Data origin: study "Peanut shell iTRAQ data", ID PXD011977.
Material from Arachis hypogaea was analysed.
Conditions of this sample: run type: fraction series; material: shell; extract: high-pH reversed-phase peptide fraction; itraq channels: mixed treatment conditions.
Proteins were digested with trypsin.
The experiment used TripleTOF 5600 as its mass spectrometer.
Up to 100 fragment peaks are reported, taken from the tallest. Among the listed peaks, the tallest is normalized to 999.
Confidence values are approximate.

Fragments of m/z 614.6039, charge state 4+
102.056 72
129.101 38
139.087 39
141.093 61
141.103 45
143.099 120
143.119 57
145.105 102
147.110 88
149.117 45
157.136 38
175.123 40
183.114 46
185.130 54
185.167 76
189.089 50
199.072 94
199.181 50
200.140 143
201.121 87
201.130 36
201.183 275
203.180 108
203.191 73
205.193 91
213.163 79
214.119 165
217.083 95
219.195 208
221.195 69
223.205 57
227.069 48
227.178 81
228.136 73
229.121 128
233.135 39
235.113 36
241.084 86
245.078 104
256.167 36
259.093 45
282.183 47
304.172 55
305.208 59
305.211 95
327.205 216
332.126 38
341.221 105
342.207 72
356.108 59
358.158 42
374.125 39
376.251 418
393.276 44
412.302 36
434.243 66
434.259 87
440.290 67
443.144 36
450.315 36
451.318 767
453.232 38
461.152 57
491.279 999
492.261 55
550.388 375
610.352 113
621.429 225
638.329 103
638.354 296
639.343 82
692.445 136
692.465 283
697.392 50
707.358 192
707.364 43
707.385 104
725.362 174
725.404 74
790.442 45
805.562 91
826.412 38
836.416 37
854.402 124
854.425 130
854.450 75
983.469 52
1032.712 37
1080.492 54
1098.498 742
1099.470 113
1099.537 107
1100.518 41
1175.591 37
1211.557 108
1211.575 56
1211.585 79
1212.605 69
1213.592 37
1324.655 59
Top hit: (itraq8)-ADFSEEDLLVNLLAAVK(itraq8), probability 0.99
Bond coverage: 13 of 16; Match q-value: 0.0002; Source protein: Large ribosomal subunit protein uL1c (Ahy_B03g067465, A0A445A701); Residues: 298-314; Taxon: Arachis hypogaea; Precursor neutral mass: 2454.386 Da; Stretches of unproven order: S4-E5, V10-L12
Peak identities: 451.318 = y1, 550.388 = y2, 621.429 = y3, 692.465 = y4, 805.562 = y5, 376.251 = b1, 491.279 = b2, 638.354 = b3, 854.425 = b5, 983.469 = b6, 1098.498 = b7, 1211.575 = b8, 1324.655 = b9, 707.364 = b4-H2O, 836.416 = b5-H2O, 1080.492 = b7-H2O, 610.352 = parent-NH3^4, 157.136 = int(LA-CO), 185.130 = int(LA), 185.167 = int(LV-CO), 189.089 = int(SE-CO), 199.072 = int(SE-H2O), 199.181 = int(LL-CO), 200.140 = int(NL-CO), 213.163 = int(LV), 214.119 = int(VN), 217.083 = int(SE), 227.069 = int(ED-H2O), 227.178 = int(LL), 228.136 = int(NL), 229.121 = int(DL), 241.084 = int(EE-H2O), 245.078 = int(ED), 256.167 = int(LAA), 259.093 = int(EE), 327.205 = int(LVN), 341.221 = int(NLL), 342.207 = int(DLL), 440.290 = int(LLVN), 461.152 = int(SEED), 102.056 = E immonium